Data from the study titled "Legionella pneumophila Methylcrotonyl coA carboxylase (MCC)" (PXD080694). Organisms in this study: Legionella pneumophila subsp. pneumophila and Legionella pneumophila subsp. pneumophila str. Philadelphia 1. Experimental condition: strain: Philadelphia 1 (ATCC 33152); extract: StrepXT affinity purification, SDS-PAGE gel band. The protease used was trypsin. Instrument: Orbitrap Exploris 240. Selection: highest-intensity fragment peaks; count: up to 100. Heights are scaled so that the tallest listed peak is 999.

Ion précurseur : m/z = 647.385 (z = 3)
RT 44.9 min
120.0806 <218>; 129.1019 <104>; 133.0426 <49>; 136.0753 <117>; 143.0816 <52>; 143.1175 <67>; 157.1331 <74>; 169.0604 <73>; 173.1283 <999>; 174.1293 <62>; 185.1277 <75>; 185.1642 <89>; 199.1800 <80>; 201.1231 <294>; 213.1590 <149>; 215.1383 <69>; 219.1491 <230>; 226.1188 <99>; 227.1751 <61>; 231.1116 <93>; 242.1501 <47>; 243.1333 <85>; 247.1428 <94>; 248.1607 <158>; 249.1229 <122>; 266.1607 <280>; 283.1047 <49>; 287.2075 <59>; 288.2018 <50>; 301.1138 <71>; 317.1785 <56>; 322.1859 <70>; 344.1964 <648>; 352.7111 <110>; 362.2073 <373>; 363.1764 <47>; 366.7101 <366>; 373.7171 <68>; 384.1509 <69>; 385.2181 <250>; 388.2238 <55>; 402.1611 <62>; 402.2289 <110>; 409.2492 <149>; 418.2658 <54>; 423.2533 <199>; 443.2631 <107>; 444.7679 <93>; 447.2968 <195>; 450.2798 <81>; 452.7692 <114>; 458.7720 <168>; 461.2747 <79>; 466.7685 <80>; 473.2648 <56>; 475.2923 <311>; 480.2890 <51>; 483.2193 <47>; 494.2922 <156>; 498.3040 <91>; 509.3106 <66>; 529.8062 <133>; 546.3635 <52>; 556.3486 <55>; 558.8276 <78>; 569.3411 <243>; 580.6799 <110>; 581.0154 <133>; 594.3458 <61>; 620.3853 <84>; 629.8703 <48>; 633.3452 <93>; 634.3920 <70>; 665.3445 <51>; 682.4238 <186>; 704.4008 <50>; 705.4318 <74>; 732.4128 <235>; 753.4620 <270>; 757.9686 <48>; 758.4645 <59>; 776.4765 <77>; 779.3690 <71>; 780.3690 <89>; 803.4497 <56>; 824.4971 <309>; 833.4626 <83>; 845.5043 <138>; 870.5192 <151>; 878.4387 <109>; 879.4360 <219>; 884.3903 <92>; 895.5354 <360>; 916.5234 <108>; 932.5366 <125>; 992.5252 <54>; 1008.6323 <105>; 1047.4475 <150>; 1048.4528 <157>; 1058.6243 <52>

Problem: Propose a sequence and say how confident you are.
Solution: SLPQHKAAVIAAAIALHKT, 99%

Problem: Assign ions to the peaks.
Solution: a2 173.1283; a2 13C 174.1293; b2 201.1231; int(AAV) 242.1501; y2 248.1607; int(ALH) 322.1859; int(PQH) 363.1764; y3 385.2181; int(ALHK) 450.2798; b9++ 466.7685; y4-H2O 480.2890; y4 498.3040; b11++ 558.8276; y5 569.3411; y17+++ 580.6799; y17+++ 13C 581.0154; b12++ 594.3458; b13++ 629.8703; int(PQHKAA) 633.3452; y6 682.4238; y7 753.4620; y15++ 757.9686; y15++ 13C 758.4645; y8 824.4971; b8 833.4626; y17++ 870.5192; y9 895.5354; b9 932.5366